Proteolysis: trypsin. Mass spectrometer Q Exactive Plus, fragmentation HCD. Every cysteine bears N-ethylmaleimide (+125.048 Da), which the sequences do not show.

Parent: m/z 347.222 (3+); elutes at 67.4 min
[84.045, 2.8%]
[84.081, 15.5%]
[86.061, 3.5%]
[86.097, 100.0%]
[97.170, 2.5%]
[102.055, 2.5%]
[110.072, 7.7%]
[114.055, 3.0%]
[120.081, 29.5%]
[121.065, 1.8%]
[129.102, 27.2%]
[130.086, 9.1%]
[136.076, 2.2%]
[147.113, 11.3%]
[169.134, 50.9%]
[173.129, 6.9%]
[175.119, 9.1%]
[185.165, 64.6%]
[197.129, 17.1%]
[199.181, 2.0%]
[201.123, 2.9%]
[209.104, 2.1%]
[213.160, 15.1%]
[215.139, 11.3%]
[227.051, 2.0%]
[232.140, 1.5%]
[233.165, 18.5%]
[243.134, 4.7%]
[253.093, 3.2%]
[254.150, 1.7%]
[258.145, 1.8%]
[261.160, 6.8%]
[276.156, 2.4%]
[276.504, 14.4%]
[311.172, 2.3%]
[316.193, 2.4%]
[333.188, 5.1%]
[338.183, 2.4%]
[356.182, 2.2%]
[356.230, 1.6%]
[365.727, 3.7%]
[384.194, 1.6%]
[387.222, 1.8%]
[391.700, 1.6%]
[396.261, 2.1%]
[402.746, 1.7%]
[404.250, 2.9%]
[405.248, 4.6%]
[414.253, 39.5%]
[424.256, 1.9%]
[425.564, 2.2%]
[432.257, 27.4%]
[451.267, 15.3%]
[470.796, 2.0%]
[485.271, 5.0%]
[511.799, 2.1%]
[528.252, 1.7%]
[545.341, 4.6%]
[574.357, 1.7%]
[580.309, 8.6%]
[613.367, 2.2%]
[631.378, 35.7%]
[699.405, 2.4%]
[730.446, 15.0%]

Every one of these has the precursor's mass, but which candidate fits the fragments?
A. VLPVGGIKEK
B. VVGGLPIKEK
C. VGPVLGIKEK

Selected: A, VLPVGGIKEK.

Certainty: secure
Peaks accounted for: 84.045 imm E-H2O; 84.081 imm K-NH3; 86.097 imm L/I; 102.055 imm E; 129.102 y1-H2O; 130.086 y1-NH3; 147.113 y1; 169.134 internal PV-CO; 185.165 a2; 197.129 internal PV; 213.160 b2; 254.150 internal PVG; 258.145 y2-H2O; 276.156 y2; 276.504 y8+++; 311.172 internal PVGG; 316.193 y6++; 356.230 internal GGIK; 365.727 y7++; 387.222 y3-NH3; 404.250 y3; 405.248 y8-H2O++; 414.253 y8++; 424.256 internal PVGGI; 470.796 y9++; 574.357 y5; 613.367 y6-H2O; 631.378 y6; 730.446 y7